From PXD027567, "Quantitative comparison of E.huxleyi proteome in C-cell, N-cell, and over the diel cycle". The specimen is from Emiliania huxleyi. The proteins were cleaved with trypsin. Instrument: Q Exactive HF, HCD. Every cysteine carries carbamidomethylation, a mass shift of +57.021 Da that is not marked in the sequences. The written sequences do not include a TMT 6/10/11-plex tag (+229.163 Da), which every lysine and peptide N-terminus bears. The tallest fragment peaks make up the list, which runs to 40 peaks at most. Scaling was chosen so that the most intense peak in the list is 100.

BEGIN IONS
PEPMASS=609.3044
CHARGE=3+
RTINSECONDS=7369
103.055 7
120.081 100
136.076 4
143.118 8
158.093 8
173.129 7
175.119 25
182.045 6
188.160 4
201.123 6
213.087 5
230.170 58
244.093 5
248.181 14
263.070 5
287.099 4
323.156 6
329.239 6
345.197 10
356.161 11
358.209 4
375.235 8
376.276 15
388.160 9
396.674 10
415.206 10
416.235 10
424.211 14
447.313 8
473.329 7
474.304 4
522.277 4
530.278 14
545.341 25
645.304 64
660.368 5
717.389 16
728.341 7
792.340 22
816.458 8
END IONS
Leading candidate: DANDM[Oxidation]FAVGDAVTVR
Match probability: 0.99
Calculated mass: 1824.8879 Da
Mass error: +1.9 ppm
Share of listed intensity explained: 73%
Neutral mass: 1824.891 Da
Residues the ladder does not order: F6-A7, T13-V14
Interpreted peaks: 120.081 imm(F), 158.093 y1-NH3, 173.129 internal-VT-CO, 175.119 y1, 201.123 internal-VT, 230.170 intact tag, 244.093 internal-GDA, 263.070 internal-DM[Oxidation], 345.197 b1, 358.209 y3-NH3, 375.235 y3, 416.235 b2, 474.304 y4, 530.278 b3, 545.341 y5, 645.304 b4, 660.368 y6, 717.389 y7, 728.341 b5-CH4SO, 792.340 b5, 816.458 y8